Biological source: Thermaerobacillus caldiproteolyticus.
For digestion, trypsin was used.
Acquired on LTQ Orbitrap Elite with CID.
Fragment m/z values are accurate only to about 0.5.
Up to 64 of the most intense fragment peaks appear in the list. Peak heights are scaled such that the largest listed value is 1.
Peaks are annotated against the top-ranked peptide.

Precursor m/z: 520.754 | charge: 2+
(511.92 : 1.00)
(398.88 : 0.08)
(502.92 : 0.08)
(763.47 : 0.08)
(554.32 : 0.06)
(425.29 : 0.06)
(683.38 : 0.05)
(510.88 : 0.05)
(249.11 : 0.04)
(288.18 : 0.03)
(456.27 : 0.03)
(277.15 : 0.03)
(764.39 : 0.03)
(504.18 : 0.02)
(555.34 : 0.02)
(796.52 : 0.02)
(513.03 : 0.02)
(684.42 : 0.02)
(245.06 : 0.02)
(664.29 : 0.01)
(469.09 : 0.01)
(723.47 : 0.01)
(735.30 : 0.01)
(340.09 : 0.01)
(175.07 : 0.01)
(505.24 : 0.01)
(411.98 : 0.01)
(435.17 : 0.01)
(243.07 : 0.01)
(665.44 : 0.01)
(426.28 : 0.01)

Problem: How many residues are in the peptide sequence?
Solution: Number of residues: 8.

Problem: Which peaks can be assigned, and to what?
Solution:
- y2, 288.18
- y6 2+, 398.88
- y3, 425.29
- y3 iso1, 426.28
- y7 2+, 456.27
- precursor-H2O 2+, 511.92
- y4, 554.32
- y4 iso1, 555.34
- y5, 683.38
- y5 iso1, 684.42
- b6-H2O, 735.30
- y6, 796.52

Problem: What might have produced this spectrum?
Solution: EDLEEHLR [99%]

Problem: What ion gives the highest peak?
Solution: Identity of m/z 511.92: precursor-H2O 2+ - the whole peptide after loss of water.

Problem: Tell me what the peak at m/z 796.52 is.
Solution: At m/z 796.52 the ion is y6, which denotes the last 6 residues (LEEHLR), charge 1+.

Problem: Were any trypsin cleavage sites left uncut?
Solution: It has none.